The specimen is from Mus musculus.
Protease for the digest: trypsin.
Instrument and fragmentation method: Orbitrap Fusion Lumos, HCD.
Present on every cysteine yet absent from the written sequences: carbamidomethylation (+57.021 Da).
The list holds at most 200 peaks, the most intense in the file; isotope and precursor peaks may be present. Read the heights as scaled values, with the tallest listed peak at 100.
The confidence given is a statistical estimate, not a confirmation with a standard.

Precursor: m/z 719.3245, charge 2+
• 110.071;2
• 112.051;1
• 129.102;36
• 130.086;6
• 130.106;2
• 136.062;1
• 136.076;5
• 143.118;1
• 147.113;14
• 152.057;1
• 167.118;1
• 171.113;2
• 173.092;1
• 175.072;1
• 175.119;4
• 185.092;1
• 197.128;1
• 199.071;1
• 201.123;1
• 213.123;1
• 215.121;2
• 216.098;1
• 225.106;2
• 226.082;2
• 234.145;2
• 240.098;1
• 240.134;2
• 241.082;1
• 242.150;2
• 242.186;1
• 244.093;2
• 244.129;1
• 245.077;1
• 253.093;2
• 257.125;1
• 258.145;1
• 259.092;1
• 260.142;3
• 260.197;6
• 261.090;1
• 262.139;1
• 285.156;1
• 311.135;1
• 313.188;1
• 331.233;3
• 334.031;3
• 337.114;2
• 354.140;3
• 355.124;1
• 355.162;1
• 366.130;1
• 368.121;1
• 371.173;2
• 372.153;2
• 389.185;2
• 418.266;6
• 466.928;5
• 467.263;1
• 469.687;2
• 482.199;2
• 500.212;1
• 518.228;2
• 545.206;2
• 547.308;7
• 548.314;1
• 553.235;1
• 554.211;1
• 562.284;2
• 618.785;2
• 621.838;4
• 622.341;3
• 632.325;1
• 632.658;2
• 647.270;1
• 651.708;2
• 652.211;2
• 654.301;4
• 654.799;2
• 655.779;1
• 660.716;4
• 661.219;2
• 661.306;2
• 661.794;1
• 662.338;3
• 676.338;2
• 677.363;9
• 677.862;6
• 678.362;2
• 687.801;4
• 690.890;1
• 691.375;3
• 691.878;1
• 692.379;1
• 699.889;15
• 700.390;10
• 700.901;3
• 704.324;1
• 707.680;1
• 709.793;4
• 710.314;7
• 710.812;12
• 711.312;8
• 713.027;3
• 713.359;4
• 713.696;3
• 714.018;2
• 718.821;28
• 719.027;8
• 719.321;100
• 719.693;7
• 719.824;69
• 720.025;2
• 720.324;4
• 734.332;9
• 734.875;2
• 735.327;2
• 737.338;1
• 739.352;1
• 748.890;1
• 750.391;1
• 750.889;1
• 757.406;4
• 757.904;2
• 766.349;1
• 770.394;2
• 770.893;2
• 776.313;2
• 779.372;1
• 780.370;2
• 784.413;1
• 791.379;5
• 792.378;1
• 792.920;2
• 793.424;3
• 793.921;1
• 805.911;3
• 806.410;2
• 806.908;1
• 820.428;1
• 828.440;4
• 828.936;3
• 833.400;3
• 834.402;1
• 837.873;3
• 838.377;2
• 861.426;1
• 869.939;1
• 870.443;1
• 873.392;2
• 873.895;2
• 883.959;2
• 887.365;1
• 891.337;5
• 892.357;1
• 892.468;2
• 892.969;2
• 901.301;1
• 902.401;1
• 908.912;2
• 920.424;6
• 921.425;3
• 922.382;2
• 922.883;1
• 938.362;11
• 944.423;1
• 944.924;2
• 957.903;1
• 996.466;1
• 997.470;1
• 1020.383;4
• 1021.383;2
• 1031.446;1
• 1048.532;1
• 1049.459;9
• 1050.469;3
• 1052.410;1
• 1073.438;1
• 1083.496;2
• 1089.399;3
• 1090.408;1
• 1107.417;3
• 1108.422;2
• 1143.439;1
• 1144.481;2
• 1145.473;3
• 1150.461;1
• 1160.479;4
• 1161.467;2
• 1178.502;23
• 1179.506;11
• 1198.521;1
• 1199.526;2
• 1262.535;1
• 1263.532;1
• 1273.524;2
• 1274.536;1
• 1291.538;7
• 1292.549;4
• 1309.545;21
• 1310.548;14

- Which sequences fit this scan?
  KMEEEEDESALK
Reliability: confident

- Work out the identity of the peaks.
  [(719.321, "prec^2"), (719.824, "prec^2+i"), (129.102, "y1-18"), (1178.502, "y10"), (1309.545, "y11"), (1310.548, "y11+i"), (147.113, "y1"), (710.812, "prec-17^2"), (1179.506, "y10+i"), (1049.459, "y9"), (711.312, "prec-17^2+i"), (1291.538, "b11"), (547.308, "y5"), (710.314, "prec-18^2"), (260.197, "y2"), (920.424, "y8"), (418.266, "y4"), (130.086, "y1-17"), (791.379, "y7"), (891.337, "b7"), (1020.383, "b8"), (720.324, "prec^2+2i"), (1292.549, "b11+i"), (1089.399, "b9-18"), (1107.417, "b9"), (1050.469, "y9+i"), (662.338, "y6"), (260.142, "b2"), (921.425, "y8+i"), (331.233, "y3"), (518.228, "b4"), (389.185, "b3"), (371.173, "b3-18"), (776.313, "b6"), (130.106, "y1-18+i"), (1273.524, "b11-18"), (545.206, "b9-18^2"), (1021.383, "b8+i"), (1108.422, "b9+i"), (647.270, "b5"), (1263.532, "a11"), (1031.446, "y9-18"), (259.092, "EE internal"), (241.082, "EE-18 internal"), (1090.408, "b9-18+i"), (902.401, "y8-18"), (500.212, "b4-18"), (261.090, "ME internal"), (554.211, "b9^2"), (242.186, "y2-18"), (548.314, "y5+i"), (792.378, "y7+i"), (245.077, "ED internal"), (1274.536, "b11-18+i")]

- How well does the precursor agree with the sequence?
  Calculated m/z 719.3243 implies an error of +0.2 ppm.